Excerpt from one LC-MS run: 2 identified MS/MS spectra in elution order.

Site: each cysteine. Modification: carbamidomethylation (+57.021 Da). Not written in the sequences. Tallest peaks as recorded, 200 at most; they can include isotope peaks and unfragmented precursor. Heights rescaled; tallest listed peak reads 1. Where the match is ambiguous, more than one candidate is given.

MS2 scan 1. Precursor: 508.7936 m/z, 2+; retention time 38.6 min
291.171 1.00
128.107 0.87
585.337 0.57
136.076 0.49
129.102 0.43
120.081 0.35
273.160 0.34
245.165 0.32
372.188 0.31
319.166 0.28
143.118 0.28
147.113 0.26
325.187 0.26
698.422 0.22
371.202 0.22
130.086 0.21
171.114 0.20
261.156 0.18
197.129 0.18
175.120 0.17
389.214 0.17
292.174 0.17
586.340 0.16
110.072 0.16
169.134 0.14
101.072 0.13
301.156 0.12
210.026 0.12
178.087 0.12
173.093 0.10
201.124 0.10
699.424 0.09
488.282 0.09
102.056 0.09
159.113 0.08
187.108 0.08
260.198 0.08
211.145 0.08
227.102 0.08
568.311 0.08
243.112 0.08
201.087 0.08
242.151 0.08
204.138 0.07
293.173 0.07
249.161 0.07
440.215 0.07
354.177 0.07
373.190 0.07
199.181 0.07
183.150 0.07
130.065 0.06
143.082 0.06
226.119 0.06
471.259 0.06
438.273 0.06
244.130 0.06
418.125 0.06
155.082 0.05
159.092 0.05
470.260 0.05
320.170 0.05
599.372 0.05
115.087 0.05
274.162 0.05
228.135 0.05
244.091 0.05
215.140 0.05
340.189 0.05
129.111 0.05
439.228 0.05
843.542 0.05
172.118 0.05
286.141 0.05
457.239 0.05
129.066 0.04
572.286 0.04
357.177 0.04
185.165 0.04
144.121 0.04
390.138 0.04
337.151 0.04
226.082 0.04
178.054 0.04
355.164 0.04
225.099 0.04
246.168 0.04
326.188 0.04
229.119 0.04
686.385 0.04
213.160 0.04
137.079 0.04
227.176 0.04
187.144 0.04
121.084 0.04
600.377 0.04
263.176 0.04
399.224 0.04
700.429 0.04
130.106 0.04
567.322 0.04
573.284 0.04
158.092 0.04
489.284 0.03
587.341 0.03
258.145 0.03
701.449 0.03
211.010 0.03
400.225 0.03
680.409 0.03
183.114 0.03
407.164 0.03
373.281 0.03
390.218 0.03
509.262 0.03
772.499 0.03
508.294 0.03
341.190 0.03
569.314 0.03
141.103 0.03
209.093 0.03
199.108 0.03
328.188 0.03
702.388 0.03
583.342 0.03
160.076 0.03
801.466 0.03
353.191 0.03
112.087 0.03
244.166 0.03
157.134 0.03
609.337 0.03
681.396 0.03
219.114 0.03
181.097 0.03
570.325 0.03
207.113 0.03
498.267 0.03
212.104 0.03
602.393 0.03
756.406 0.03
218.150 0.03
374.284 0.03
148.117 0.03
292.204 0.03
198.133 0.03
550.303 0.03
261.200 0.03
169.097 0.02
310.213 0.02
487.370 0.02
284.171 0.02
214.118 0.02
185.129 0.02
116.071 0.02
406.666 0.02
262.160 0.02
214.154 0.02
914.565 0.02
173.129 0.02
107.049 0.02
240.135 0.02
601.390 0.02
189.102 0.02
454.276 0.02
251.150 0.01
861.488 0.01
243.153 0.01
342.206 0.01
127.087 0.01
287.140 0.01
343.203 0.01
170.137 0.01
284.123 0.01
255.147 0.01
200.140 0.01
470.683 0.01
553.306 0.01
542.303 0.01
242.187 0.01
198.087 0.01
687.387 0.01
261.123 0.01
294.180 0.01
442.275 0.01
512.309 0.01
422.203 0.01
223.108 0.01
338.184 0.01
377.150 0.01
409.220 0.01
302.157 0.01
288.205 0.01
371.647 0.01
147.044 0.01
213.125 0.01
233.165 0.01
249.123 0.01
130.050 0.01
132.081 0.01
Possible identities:
#1 (+42.01)-LYLPVQNK, 0.99
Peak annotations:
291.171 a2
128.107 a1
585.337 y5
136.076 imm(Y)
129.102 y1-H2O
372.188 y3-NH3
319.166 b2
147.113 y1
325.187 int(PVQ)
698.422 y6
371.202 y3-H2O
130.086 y1-NH3
261.156 y2
197.129 int(PV)
389.214 y3
292.174 a2 13C
586.340 y5 13C
169.134 int(PV-CO)
101.072 imm(Q)
301.156 b2-H2O
699.424 y6 13C
488.282 y4
211.145 int(LP)
568.311 y5-NH3
293.173 y5++
373.190 y3-NH3 13C
183.150 int(LP-CO)
471.259 y4-NH3
438.273 int(LPVQ)
244.130 y2-NH3
320.170 b2 13C
228.135 int(VQ)
129.111 a1 13C
439.228 int(PVQN)
326.188 int(PVQ) 13C
137.079 imm(Y) 13C
700.429 y6 13C2
489.284 y4 13C
587.341 y5 13C2
390.218 y3 13C
569.314 y5-NH3 13C
681.396 y6-NH3
148.117 y1 13C
198.133 int(PV) 13C
310.213 int(LPV)
262.160 y2 13C
861.488 y7
170.137 int(PV-CO) 13C
200.140 int(VQ-CO)
302.157 b2-H2O 13C

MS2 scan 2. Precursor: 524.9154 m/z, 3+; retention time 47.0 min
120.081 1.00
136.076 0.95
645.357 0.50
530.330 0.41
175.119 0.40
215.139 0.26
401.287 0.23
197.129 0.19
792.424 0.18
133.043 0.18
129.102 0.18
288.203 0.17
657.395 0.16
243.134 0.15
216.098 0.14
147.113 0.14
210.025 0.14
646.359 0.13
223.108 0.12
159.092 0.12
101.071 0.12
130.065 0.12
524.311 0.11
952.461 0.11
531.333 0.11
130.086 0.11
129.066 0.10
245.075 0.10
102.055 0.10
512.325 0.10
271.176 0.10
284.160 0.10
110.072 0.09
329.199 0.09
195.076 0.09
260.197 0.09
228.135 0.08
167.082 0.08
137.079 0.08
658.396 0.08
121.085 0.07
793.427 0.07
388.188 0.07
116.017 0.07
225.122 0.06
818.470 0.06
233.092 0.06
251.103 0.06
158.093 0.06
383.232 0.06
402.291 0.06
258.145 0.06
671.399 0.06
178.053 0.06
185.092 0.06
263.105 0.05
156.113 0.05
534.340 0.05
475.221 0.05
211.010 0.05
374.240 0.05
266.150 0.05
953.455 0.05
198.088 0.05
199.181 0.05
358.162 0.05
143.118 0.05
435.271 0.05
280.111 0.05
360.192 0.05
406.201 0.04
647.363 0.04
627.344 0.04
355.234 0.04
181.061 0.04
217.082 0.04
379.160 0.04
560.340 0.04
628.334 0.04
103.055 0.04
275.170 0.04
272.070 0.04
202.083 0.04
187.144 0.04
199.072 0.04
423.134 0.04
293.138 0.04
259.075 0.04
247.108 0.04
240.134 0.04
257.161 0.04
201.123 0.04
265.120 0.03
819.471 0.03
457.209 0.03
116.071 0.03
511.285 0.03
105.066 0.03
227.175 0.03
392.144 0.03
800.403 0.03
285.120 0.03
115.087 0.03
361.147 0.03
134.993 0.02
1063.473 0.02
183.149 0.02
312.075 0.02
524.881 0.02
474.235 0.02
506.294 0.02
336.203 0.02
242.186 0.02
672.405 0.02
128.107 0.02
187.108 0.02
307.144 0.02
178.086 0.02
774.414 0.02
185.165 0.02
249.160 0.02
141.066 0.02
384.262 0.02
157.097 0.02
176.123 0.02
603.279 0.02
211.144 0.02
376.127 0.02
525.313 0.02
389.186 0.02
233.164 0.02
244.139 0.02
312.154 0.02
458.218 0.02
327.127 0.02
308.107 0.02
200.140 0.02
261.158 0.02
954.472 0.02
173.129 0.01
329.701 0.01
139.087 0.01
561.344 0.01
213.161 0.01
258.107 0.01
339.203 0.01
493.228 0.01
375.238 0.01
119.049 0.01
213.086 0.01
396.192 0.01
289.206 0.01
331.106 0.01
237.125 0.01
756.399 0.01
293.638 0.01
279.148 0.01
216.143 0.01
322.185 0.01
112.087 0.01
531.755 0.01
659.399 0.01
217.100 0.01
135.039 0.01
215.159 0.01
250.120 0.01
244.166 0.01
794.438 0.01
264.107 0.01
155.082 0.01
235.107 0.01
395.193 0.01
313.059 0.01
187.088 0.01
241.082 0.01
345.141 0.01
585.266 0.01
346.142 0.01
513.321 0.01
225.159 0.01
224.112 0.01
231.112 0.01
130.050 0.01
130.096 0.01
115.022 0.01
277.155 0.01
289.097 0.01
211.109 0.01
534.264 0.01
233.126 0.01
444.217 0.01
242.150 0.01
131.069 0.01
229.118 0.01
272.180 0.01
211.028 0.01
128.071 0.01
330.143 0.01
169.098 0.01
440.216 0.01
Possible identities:
#1 ELYSQCFDELIR, 0.99
Peak annotations:
120.081 imm(F)
136.076 imm(Y)
645.357 y5
530.330 y4
175.119 y1
215.139 a2
401.287 y3
792.424 y6
133.043 imm(C(cam))
288.203 y2
243.134 b2
216.098 int(SQ)
646.359 y5 13C
223.108 int(YS-CO)
101.071 imm(Q)
952.461 y7
531.333 y4 13C
245.075 int(DE)
102.055 a1
512.325 y4-H2O
271.176 y2-NH3
137.079 imm(Y) 13C
121.085 imm(F) 13C
793.427 y6 13C
388.188 b3-H2O
225.122 b2-H2O
233.092 int(YS-H2O)
251.103 int(YS)
158.093 y1-NH3
402.291 y3 13C
263.105 int(FD)
475.221 b4-H2O
198.088 int(SQ-H2O)
199.181 int(LI-CO)
358.162 int(DEL)
280.111 int(CF-CO)
406.201 b3
647.363 y5 13C2
627.344 y5-H2O
217.082 int(DE-CO)
379.160 int(YSQ)
628.334 y5-NH3
423.134 int(CFD)
227.175 int(LI)
392.144 int(FDE)
774.414 y6-H2O
249.160 int(LY-CO)
384.262 y3-NH3
176.123 y1 13C
603.279 b5-H2O
376.127 int(SQC)
244.139 b2 13C
308.107 int(CF)
493.228 b4
289.206 y2 13C
216.143 a2 13C
112.087 imm(R-NH3)
531.755 y8-H2O++
217.100 int(SQ) 13C
264.107 int(FD) 13C
235.107 int(FD-CO)
224.112 int(YS-CO) 13C
277.155 int(LY)
289.097 int(QC)
272.180 y2-NH3 13C

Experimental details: Origin (species): Homo sapiens. The sample: material: ejaculated spermatozoa. The protein sample was treated with trypsin for digestion. Fragmentation was done with HCD.